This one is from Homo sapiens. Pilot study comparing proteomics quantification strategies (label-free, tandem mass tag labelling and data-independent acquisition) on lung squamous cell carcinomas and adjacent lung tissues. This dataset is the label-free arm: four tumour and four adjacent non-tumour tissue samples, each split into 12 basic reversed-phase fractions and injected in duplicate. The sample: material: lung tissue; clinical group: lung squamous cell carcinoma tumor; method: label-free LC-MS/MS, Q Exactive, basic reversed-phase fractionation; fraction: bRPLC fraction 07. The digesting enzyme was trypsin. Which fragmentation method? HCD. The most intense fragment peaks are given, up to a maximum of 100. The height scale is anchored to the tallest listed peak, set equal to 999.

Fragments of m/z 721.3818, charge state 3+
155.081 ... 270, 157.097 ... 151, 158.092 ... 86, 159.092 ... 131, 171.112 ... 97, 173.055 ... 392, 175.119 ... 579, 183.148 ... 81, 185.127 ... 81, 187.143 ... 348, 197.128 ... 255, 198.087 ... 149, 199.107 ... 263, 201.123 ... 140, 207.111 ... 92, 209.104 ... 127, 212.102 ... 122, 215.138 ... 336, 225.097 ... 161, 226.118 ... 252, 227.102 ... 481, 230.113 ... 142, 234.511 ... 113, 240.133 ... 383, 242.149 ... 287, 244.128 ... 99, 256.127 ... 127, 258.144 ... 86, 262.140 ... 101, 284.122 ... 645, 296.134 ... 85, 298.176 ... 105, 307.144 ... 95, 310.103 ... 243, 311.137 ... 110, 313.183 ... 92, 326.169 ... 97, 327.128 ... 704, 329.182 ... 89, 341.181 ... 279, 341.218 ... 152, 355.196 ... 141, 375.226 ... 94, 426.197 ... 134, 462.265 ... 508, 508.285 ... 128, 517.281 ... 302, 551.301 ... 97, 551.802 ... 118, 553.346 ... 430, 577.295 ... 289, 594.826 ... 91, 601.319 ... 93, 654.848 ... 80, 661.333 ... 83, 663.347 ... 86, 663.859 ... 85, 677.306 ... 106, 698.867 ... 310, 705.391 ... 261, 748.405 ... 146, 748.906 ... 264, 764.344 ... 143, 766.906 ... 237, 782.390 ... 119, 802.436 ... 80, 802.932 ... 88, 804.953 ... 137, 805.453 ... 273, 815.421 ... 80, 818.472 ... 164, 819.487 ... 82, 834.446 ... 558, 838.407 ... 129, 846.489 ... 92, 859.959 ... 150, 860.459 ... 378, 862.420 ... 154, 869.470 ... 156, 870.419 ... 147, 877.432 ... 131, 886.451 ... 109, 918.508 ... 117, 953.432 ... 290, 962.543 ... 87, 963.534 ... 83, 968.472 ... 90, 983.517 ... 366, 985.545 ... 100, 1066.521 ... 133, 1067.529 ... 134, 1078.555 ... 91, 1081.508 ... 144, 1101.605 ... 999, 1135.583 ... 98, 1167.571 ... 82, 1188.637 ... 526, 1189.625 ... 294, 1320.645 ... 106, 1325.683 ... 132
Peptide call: [Carbamyl]-GPEVQLVAHSPWLKDSLSR
Chance of being right: 99%
Next best: nothing close
Modified residues: carbamylation on the N-terminus; Calculated mass: 2161.1280 Da; Precursor error: -2.0 ppm; Measured neutral mass: 2161.124 Da; Stretches of unproven order: G1-P2, P11-W12, S16-S18
Assignments: 158.092 y1-17 | 159.092 Imm-W | 175.119 y1 | 198.087 b2 | 296.134 internal-AHS | 326.169 internal-PEV | 327.128 b3 | 341.218 internal-VQL | 426.197 b4 | 462.265 y4 | 551.301 y9^2 | 551.802 y9^2 M+1 | 577.295 y5 | 594.826 y10^2 | 654.848 y11-17^2 | 663.347 y11^2 | 698.867 y12^2 | 705.391 y6 | 748.405 y13^2 | 748.906 y13^2 M+1 | 804.953 y14^2 | 818.472 y7 | 859.959 y15-18^2 | 860.459 y15-17^2 | 918.508 y16^2 | 1101.605 y9 | 1188.637 y10 | 1325.683 y11